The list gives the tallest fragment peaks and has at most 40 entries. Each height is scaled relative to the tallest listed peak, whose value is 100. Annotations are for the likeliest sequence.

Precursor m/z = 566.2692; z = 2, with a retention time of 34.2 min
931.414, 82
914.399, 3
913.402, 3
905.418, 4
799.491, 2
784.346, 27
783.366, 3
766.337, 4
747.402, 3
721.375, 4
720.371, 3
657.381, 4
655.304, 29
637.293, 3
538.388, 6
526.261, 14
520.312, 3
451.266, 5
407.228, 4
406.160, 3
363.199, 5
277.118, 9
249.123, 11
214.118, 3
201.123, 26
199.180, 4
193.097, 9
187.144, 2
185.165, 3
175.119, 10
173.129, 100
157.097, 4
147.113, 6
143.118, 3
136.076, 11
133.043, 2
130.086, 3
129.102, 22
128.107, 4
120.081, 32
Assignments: 120.08 [imm. F], 136.08 [imm. Y], 173.13 [a2], 175.12 [y1], 201.12 [b2], 249.12 [int FE-CO], 277.12 [int FE], 363.20 [y3], 406.16 [int FEE], 526.26 [y4], 637.29 [y5-H2O], 655.30 [y5], 766.34 [y6-H2O], 784.35 [y6], 913.40 [y7-H2O], 914.40 [y7-H2O isotope], 931.41 [y7]
Putative IDs:
#1 TVFEEYTSR (prob. 99%)
Mods: none
Molecular formula: C50H74N12O18
Calculated mass: 1130.5244 Da
Precursor mass error: -0.5 ppm
Matched intensity: 78%
Bonds covered: 6 of 8
Observed mass: 1130.524 Da
Residues whose order the peaks leave open: T1-V2, T7-S8

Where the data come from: Conditions of this sample: organism: Metallosphaera javensis and Candidatus Micrarchaeota ARM-1; material: whole cells; treatment: co-culture with symbiont ARM-1. Protease for the digest: trypsin. Fragmentation by HCD; spectra measured on Orbitrap Exploris 480.